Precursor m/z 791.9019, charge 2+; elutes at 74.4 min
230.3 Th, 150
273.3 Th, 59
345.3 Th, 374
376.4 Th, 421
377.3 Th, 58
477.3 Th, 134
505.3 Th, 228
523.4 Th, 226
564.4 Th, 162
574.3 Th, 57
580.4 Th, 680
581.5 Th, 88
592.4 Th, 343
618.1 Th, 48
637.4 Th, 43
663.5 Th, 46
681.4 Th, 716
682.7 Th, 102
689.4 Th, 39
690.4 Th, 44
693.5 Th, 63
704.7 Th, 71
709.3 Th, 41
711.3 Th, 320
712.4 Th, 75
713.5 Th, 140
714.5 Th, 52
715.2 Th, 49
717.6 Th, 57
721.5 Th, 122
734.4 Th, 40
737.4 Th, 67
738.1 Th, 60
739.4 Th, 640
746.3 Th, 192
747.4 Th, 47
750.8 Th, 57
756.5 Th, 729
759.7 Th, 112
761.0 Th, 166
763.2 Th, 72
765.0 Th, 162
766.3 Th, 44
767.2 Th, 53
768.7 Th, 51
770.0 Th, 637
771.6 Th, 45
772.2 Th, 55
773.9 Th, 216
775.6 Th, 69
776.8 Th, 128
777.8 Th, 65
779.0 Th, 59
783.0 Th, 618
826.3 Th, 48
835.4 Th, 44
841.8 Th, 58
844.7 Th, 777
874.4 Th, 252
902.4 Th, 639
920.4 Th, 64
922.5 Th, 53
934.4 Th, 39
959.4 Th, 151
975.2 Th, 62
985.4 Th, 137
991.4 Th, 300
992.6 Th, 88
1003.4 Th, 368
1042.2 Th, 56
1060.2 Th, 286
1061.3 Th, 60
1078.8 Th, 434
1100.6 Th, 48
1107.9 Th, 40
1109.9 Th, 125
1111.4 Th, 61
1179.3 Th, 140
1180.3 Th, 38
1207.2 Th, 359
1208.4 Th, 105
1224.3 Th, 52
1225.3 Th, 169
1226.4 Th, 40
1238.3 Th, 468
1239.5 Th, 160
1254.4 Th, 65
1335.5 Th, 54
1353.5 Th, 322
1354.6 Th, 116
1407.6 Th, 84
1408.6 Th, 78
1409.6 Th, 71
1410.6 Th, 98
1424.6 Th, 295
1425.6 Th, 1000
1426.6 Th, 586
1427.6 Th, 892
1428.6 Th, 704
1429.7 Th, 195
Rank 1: [TMT6plex]-DC[Carbamidomethyl]SFYTGFK[TMT6plex], very strong
Elemental formula: C67[13C]8H109N13[15N]2O20S
Theoretical neutral mass: 1581.7903 Da
Intensity explained: 45%
Cleavages seen: 8 of 8
Source protein: Zinc finger protein 462 (ZNF462, Q96JM2)
Residues: 2224-2232
Organism: Homo sapiens
Interpreted peaks:
y1 376.4
y2 523.4
y3 580.4
y4 681.4
y5 844.7
y6 991.4
y7 1078.8
y8 1238.3
b1 345.3
b2 505.3
b3 592.4
b4 739.4
b5 902.4
b6 1003.4
b7 1060.2
y4-H2O 663.5
b3-H2O 574.3
b4-H2O 721.5
b6-H2O 985.4
a2 477.3
a3 564.4
a5 874.4
prec-H2O(2+) 783.0
y1 iso1 377.3
y3 iso1 581.5
y6 iso1 992.6
b7 iso1 1061.3
y8 iso1 1239.5

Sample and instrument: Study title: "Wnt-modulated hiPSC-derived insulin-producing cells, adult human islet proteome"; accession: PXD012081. Sample species: Homo sapiens. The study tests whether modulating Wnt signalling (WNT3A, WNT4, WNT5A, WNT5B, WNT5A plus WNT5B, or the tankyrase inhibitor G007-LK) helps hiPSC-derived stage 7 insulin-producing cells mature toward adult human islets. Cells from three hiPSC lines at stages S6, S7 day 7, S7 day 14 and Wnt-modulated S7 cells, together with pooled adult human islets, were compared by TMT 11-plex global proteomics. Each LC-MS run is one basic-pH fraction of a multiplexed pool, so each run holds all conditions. Conditions of this sample: run type: fraction series; material: hiPSC-derived pancreatic endocrine cells and adult pancreatic islets (mixed in TMT pool); extract: basic pH reversed-phase peptide fraction. The digest was prepared with trypsin. Acquisition details: instrument Orbitrap Fusion, fragmentation CID. Fragment tolerance: 0.5 m/z.